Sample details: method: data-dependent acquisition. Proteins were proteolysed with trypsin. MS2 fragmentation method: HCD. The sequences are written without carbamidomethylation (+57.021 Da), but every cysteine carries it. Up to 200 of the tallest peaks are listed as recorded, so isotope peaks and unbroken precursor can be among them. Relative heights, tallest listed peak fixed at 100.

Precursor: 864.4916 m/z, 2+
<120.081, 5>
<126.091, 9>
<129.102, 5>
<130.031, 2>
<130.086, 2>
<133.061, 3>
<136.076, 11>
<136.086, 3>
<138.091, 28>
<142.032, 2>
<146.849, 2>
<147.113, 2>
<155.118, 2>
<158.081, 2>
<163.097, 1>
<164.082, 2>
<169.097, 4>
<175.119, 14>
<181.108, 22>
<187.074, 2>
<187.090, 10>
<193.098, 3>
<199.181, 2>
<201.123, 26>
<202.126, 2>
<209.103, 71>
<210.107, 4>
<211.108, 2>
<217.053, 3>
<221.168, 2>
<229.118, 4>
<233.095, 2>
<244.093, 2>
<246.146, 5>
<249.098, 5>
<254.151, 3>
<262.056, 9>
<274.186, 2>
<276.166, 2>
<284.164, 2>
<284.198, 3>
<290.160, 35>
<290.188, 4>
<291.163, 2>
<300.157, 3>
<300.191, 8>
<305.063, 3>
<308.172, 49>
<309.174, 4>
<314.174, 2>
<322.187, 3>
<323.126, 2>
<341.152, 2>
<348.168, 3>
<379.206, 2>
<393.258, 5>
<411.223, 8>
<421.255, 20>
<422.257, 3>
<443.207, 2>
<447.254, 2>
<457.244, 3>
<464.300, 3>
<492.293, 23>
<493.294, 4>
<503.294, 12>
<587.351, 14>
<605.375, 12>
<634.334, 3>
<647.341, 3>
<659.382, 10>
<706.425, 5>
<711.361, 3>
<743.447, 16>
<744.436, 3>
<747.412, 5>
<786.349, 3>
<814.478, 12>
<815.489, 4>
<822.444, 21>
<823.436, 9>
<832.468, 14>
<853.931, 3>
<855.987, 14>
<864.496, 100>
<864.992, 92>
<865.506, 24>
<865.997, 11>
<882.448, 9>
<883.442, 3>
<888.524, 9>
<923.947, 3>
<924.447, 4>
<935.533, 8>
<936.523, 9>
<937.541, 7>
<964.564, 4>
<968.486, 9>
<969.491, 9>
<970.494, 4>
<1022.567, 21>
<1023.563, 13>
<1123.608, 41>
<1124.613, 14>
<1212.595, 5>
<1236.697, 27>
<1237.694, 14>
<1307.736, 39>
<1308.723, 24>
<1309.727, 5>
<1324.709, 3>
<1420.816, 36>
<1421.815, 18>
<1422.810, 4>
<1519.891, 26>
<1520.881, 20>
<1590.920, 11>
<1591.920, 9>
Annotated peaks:
- 864.496: precursor(2+)
- 864.992: precursor(2+) isotope
- 209.103: b2
- 308.172: b3
- 1123.608: y10
- 1307.736: y12
- 1420.816: y13
- 290.160: b3-18
- 1236.697: y11
- 1519.891: y14
- 201.123: internal SI
- 492.293: b5
- 181.108: a2
- 822.444: y7
- 1022.567: y9
- 421.255: b4
- 1421.815: y13 isotope
- 1124.613: y10 isotope
- 855.987: precursor-17(2+)
- 175.119: y1
- 1237.694: y11 isotope
- 1023.563: y9 isotope
- 605.375: b6
- 503.294: y4
- 136.076: Imm-Y
- 1590.920: y15
- 659.382: y6
- 1591.920: y15 isotope
- 888.524: b9-18
- 126.091: Imm-K(ac)-17
- 935.533: y8
- 706.425: b7
- 393.258: a4
- 1422.810: y13 2nd isotope
- 493.294: b5 isotope
- 309.174: b3 isotope
- 210.107: b2 isotope
- 422.257: b4 isotope
- 464.300: a5
- 284.198: internal AVI
- 291.163: b3-18 isotope
- 276.166: y2
- 202.126: internal SI isotope
Possible peptides:
- HAVIALTSIYGVGK(ac)TR: 90%
Modifications: acetylation on K14
Elemental formula: C78H130N22O22
Monoisotopic mass: 1726.9730 Da
Explained intensity: 68%
Cleavages seen: 13 of 15
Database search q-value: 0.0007
Residues whose order the peaks leave open: G11-V12, G13-K14